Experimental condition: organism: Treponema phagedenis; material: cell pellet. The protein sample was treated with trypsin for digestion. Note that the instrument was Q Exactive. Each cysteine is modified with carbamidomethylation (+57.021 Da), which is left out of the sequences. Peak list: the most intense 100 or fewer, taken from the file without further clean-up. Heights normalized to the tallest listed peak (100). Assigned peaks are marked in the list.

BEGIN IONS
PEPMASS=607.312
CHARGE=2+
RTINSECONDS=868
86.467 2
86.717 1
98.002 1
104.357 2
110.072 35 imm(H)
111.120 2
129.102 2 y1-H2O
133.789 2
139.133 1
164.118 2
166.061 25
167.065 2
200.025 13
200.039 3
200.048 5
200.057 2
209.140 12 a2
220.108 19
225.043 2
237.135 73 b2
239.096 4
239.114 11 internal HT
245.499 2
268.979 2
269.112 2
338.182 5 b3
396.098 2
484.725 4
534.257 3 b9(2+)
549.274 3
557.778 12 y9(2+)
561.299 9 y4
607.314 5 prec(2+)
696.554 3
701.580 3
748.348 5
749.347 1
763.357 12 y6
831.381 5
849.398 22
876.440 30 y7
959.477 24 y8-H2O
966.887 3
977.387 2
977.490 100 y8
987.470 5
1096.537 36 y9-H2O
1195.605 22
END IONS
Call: VHTLSDREEK
Assignment confidence: confident, 99%
Chemical formula: C50H84N16O19
Calculated mass: 1212.6099 Da
Matched intensity: 68%
Bond coverage: 6 of 9
Observed mass: 1212.609 Da